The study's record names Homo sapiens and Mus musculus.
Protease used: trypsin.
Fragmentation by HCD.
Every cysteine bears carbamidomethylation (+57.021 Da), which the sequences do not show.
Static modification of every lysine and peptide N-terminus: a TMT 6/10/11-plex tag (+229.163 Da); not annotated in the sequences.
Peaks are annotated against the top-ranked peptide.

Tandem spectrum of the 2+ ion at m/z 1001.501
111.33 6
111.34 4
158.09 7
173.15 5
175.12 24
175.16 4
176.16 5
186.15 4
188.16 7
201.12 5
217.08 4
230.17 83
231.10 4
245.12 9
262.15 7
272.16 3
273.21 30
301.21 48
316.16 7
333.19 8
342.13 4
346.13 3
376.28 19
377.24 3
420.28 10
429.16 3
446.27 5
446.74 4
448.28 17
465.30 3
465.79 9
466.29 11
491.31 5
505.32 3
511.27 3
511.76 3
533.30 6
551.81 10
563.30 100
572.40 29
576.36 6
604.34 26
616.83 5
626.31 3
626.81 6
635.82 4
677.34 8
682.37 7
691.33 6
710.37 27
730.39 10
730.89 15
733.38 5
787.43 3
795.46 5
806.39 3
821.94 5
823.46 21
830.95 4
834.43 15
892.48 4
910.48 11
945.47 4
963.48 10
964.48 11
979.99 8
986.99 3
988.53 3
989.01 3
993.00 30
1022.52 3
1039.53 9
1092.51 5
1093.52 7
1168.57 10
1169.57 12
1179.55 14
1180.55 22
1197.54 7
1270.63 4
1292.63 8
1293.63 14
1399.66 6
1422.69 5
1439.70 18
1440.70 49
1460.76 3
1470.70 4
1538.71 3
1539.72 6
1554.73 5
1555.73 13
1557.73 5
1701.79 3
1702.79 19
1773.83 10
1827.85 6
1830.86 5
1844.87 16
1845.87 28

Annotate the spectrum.
175.12 = y1+ +R | 262.15 = y2+ +S | 333.19 = y3+ +A | 446.27 = y4+ +L | 533.30 = y5+ +S | 604.34 = y6+ +A | 733.38 = y7+ +E | 834.43 = y8+ +T | 963.48 = y9+ +E | 1092.51 = y10+ +E | 1179.55 = y11+ +S | 1292.63 = y12+ +L | 1439.70 = y13+ +F | 1554.73 = y14+ +D | 1701.79 = y15+ +F | 301.21 = b1+ +A | 448.28 = b2+ +F | 563.30 = b3+ +D | 710.37 = b4+ +F | 823.46 = b5+ +L | 910.48 = b6+ +S | 1039.53 = b7+ +E | 1168.57 = b8+ +E | 158.09 = y1-NH3+ | 245.12 = y2-NH3+ | 316.16 = y3-NH3+ | 945.47 = y9-H2O+ | 892.48 = b6-H2O+ | 1538.71 = b12-H2O+ | 273.21 = a1+ | 420.28 = a2+ | 682.37 = a4+ | 795.46 = a5+ | 993.00 = prec-NH3++ | 201.12 = int(LS) | 217.08 = int(SE) | 231.10 = int(ET) | 272.16 = int(ASL) | 346.13 = int(SEE) | 230.17 = tag ion | 964.48 = y9+ M+1 | 1093.52 = y10+ M+1 | 1169.57 = b8+ M+1

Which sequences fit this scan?
AFDFLSEETEASLASR - 0.99

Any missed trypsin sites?
None were missed.

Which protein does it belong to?
C-Jun-amino-terminal kinase-interacting protein 4 (SPAG9, O60271, Homo sapiens), residues 606 to 621 (shared; other genes: 1).

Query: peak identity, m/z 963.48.
The identity of the m/z 963.48 peak is y9+: the last 9 residues (ETEASLASR), charge 1+.

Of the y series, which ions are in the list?
y1, y2, y3, y4, y5, y6, y7, y8, y9, y10, y11, y12, y13, y14 and y15.